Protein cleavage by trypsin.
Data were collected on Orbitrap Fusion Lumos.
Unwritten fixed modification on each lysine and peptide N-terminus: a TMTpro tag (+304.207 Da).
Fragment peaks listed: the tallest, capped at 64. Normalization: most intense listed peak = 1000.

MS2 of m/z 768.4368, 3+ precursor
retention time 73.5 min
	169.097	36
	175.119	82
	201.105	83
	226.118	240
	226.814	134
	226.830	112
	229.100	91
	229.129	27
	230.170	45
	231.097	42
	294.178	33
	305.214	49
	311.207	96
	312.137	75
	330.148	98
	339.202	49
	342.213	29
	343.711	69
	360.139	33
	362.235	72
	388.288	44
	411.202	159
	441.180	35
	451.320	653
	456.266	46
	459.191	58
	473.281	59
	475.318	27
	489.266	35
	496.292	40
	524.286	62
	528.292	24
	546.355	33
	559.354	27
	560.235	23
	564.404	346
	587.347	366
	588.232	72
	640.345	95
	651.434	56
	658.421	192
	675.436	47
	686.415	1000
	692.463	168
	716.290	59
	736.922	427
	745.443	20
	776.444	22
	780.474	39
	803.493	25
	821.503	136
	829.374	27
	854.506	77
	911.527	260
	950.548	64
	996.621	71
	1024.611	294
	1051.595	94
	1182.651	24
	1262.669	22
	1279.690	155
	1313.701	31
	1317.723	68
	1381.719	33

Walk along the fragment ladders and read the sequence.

In neutral form, the 3+ precursor at m/z 768.4368 has a mass of 2302.289 Da.

Series: y; read from: C-terminus; start: water plus a proton (19.018):
y1 451.320: +432.302 = K(+304.21)
y2 564.404: +113.084 = L/I
y3 692.463: +128.059 = Q
y4 821.503: +129.040 = E
y5 950.548: +129.045 = E
y6 1051.595: +101.047 = T
y8 1279.690: +228.095 = perhaps D + L/I, or E + V, or M + P, or N + N (order unknown)
Delta (MH+ - last y): 1023.61 = a stretch that the mass alone does not identify

b ions, from the N-terminus, starting at a proton (1.007):
b1 362.235: +361.228 = G with the terminal +304.21
b3 587.347: +225.112 = perhaps P + Q (order unknown)
b4 686.415: +99.068 = V
b6 854.506: +168.091 = perhaps A + P (order unknown)
b7 911.527: +57.021 = G
b8 1024.611: +113.084 = L/I

Partial sequence: G<gap 225.112>V<gap 168.091>GL<gap 228.095>TEEQLK. Read L as L or I.

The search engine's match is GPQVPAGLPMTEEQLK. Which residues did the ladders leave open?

225.112 = PQ (calculated 225.111)
168.091 = PA (calculated 168.090)
228.095 = PM (calculated 228.093)
The whole peptide comes to 2302.285 Da, against 2302.289 measured.

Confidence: high
Matched peaks: PA internal at 169.097 | PM-CO internal at 201.105 | PQ internal at 226.118 | PM internal at 229.100 | TE internal at 231.097 | tag ion at 305.214 | PMT-H2O internal at 312.137 | PMT internal at 330.148 | PAGL internal at 339.202 | TEE internal at 360.139 | b1 at 362.235 | y1 at 451.320 | PMTE internal at 459.191 | a3 at 559.354 | y2 at 564.404 | b3 at 587.347 | PMTEE internal at 588.232 | y8++ at 640.345 | a4 at 658.421 | y3-NH3 at 675.436 | b4 at 686.415 | y3 at 692.463 | PMTEEQ internal at 716.290 | y4-H2O at 803.493 | y4 at 821.503 | b6 at 854.506 | b7 at 911.527 | y5 at 950.548 | a8 at 996.621 | b8 at 1024.611 | y6 at 1051.595 | y8-NH3 at 1262.669 | y8 at 1279.690